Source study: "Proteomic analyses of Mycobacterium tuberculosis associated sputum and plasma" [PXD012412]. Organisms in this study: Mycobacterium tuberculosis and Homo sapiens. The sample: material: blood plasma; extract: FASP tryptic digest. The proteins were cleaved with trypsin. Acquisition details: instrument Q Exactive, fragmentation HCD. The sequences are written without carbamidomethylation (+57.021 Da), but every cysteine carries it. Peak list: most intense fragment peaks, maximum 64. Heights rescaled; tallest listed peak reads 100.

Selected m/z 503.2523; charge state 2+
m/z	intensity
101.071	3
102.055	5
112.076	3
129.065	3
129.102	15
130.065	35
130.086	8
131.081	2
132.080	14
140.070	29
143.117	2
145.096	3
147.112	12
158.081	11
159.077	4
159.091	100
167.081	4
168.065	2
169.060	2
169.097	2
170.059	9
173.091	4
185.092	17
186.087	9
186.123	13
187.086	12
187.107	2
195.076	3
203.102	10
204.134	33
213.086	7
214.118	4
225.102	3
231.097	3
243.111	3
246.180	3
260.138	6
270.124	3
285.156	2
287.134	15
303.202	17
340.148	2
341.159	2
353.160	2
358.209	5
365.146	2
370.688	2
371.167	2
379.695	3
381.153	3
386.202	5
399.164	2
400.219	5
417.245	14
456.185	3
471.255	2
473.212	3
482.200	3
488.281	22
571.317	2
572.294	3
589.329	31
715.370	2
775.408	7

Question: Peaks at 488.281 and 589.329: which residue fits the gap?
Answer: For a gap of 101.048, the match is threonine (T), with residue mass 101.048.

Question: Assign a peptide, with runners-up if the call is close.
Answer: ETWTANVGK
Conf.: very strong

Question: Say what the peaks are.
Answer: 102.055 [a1] | 129.102 [y1-H2O] | 130.086 [y1-NH3] | 145.096 [TA-CO internal] | 147.112 [y1] | 159.091 [imm W] | 173.091 [TA internal] | 186.087 [AN internal] | 186.123 [y2-H2O] | 187.107 [y2-NH3] | 203.102 [a2] | 204.134 [y2] | 213.086 [b2-H2O] | 214.118 [NV internal] | 231.097 [b2] | 285.156 [ANV internal] | 287.134 [TAN internal] | 303.202 [y3] | 379.695 [y7-NH3^2+] | 386.202 [TANV internal] | 399.164 [b3-H2O] | 400.219 [y4-NH3] | 417.245 [y4] | 471.255 [y5-NH3] | 473.212 [WTAN internal] | 488.281 [y5] | 571.317 [y6-H2O] | 589.329 [y6] | 775.408 [y7]